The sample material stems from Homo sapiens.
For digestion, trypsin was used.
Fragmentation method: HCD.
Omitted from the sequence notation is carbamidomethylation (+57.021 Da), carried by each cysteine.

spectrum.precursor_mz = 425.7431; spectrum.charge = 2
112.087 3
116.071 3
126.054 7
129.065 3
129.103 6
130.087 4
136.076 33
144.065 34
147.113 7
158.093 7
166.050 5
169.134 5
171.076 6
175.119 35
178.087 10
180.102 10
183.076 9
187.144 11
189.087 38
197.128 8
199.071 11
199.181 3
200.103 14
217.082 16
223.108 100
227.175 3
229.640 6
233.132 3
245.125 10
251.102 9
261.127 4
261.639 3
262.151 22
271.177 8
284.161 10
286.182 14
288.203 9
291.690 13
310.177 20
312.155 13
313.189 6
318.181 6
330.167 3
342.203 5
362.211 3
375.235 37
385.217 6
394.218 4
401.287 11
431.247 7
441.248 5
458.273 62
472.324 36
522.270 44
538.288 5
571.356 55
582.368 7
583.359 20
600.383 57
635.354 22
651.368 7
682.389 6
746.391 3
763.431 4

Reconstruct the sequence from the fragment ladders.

The neutral mass is 849.472 Da for the 2+ precursor at m/z 425.7431.

Reading from the C-terminal end, the y series starts at water plus a proton (19.018):
y1 175.119: +156.101 = R
y2 288.203: +113.084 = L/I
y3 401.287: +113.084 = L/I
y4 472.324: +71.037 = A
y5 600.383: +128.059 = Q
Interval from the last y ion to the full peptide (MH+): 250.10 = a gap that may be S + Y (this step gives no order)

What the steps support is (250.10 Da)QALLR; they leave the rest open. Leu and Ile weigh the same, so both are written L.

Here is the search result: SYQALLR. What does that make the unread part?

250.10: SY, 250.095 by calculation
Its calculated mass is 849.471 Da, and the precursor gives 849.472.

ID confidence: 99%
Assignments:
112.087 → imm R-NH3
136.076 → imm Y
158.093 → y1-NH3
175.119 → y1
223.108 → a2
251.102 → b2
271.177 → y2-NH3
288.203 → y2
313.189 → int. QAL
401.287 → y3
472.324 → y4
583.359 → y5-NH3
600.383 → y5